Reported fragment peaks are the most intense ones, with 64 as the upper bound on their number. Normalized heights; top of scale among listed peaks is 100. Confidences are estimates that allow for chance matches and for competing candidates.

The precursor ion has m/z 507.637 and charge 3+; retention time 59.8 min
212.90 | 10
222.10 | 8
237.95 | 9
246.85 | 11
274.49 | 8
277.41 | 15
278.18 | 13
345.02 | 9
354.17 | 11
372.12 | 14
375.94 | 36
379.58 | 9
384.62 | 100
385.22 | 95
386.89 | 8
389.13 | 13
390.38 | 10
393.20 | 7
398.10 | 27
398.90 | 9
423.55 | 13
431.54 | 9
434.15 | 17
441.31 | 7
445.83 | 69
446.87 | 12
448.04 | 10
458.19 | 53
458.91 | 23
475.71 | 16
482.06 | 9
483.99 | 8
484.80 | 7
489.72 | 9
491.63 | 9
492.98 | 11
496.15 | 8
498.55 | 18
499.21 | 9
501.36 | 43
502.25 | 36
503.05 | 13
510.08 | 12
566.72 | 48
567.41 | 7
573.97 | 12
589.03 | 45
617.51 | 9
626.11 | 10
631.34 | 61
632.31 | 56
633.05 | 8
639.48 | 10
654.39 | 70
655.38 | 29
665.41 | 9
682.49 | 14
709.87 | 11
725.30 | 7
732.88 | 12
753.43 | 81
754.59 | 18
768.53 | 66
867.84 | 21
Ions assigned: 389.13 -> y3 +LTR, 631.34 -> y5 +Q(deam)L, 768.53 -> y6 +H, 384.62 -> y6++, 434.15 -> y7++ +V, 483.99 -> y8++ +V, 589.03 -> y10++ +IP, 393.20 -> y10+++, 458.19 -> b2 +(tmt)-DI, 654.39 -> b4 +PV, 753.43 -> b5 +V, 445.83 -> b6++ +H, 566.72 -> b8++ +Q(deam)L, 655.38 -> b4 isotope, 754.59 -> b5 isotope
Peptide: (tmt)-DIPVVHQ(deam)LLTR, 0.98
PTMs: a TMT 6/10/11-plex tag on the N-terminus and deamidation on Q7 | Formula: C66[13C]4H118N17[15N]O19 | Calculated monoisotopic mass: 1519.8925 Da | Intensity explained: 47% | Bonds covered: 7 of 10 | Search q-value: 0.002 | Taxon: Homo sapiens | Neutral mass: 1519.889 Da | Order taken from the database: Q7-L8, L9-R11

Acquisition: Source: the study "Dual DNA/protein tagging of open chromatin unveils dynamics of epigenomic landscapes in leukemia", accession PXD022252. The specimen is from Homo sapiens. Experimental condition: material: nuclear lysate; extract: streptavidin enrichment of biotin-tagged chromatin proteins. The enzyme used for digestion was trypsin. The measurements used LTQ Orbitrap as the mass spectrometer and CID for fragmentation. Low-resolution MS/MS; allow 0.5 m/z on fragment masses.